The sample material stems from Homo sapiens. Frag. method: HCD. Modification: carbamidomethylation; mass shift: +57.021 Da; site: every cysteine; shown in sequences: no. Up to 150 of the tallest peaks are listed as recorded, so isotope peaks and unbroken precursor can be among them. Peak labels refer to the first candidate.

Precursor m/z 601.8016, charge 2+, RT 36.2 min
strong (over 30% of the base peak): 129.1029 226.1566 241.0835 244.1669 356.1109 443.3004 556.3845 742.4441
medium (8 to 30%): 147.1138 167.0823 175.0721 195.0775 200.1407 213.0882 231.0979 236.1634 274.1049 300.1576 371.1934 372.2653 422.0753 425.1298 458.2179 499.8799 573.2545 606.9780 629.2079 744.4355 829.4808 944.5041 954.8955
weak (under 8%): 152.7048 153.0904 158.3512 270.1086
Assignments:
y1-18 129.1029
y1 147.1138
AK internal 200.1407
y2-18 226.1566
a2 231.0979
b2-18 241.0835
y2 244.1669
SGE internal 274.1049
GEL internal 300.1576
b3-18 356.1109
GELA internal 371.1934
y3 372.2653
y4 443.3004
y5 556.3845
b6-18 629.2079
y7 742.4441
y8 829.4808
y9 944.5041
Call: EEDSGELAKPK
Probability: 99%
Modifications: none; Chemical formula: C50H83N13O21; Calculated monoisotopic mass: 1201.5826 Da; Intensity explained: 79%; Backbone bonds with an ion: 8 of 10; Protein match: Serine-threonine kinase receptor-associated protein (STRAP, Q9Y3F4)